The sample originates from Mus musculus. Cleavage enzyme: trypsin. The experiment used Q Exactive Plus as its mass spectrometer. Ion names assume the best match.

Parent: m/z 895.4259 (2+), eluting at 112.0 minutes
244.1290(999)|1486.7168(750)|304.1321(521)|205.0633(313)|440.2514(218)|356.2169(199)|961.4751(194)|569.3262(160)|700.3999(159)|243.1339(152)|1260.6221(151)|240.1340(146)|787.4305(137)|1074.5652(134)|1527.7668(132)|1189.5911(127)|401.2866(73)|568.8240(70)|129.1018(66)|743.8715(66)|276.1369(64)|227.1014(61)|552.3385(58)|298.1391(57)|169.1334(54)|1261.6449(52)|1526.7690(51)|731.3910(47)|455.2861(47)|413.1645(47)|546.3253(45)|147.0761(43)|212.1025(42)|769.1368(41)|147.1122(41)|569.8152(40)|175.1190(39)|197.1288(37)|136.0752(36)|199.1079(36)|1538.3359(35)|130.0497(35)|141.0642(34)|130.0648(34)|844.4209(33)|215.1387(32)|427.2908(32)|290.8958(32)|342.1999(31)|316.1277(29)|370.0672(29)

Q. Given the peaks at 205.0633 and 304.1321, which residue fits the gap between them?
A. The gap equals 99.0688 and corresponds to valine (V), which has a residue mass of 99.0684.

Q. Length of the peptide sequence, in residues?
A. 16 residues.

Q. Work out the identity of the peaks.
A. 1486.7168 is y13, 304.1321 is b3, 205.0633 is b2, 961.4751 is y8, 700.3999 is y6, 1260.6221 is y11, 240.1340 is b3-64, 787.4305 is y7, 1074.5652 is y9, 1189.5911 is y10, 401.2866 is y3, 743.8715 is y13^2, 276.1369 is a3, 227.1014 is int PE, 298.1391 is int PEA, 169.1334 is int VP-28, 413.1645 is int PEAD, 175.1190 is y1, 197.1288 is int VP, 199.1079 is int PE-28, 141.0642 is b2-64, 342.1999 is int DLL

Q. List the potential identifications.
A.
1. M[+15.9949]GVPEADLC[+71.0371]SPSDLLR - 0.90